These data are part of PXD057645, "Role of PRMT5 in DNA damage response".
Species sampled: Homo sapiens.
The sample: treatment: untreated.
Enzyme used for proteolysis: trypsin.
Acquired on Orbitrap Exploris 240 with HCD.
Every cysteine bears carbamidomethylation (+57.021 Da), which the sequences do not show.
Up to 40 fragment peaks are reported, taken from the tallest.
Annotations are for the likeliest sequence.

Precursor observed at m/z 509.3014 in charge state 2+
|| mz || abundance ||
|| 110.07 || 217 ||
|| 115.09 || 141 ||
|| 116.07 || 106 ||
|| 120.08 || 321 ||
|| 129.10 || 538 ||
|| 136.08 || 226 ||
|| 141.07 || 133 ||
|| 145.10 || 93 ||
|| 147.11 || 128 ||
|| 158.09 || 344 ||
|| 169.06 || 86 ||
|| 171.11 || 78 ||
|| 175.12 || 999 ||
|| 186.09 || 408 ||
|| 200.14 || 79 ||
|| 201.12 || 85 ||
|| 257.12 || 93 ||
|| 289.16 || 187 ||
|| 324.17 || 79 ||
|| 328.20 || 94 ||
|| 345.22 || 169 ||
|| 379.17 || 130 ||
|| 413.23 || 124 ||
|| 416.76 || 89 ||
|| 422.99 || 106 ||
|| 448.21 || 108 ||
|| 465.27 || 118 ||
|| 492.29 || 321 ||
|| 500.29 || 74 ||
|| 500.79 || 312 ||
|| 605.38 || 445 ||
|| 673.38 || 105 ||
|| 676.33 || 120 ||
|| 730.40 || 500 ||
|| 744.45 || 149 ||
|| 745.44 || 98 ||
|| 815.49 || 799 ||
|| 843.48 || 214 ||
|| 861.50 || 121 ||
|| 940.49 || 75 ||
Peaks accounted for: {"y1 +R": 175.12, "y3 +GI": 345.22, "y4 +F": 492.29, "y5 +L": 605.38, "y7++ +AR": 416.76, "b2 +AN": 186.09, "b3 +A": 257.12, "b4 +R": 413.23, "b6 +LF": 673.38, "b7 +G": 730.40, "b8 +I": 843.48, "y3-NH3": 328.20, "y6-NH3": 744.45, "y7-NH3": 815.49, "y8-NH3++": 465.27, "b2-NH3": 169.06, "a2": 158.09, "precursor-H2O++": 500.29, "precursor-NH3++": 500.79, "int(GI)": 171.11, "imm. F": 120.08}
Putative IDs:
  ANARLFGIR, probability 0.99
Elemental formula: C45H76N16O11; Calculated mass: 1016.5879 Da; Error: +0.3 ppm; Intensity explained: 68%; Bonds covered: 7 of 8; Precursor neutral mass: 1016.588 Da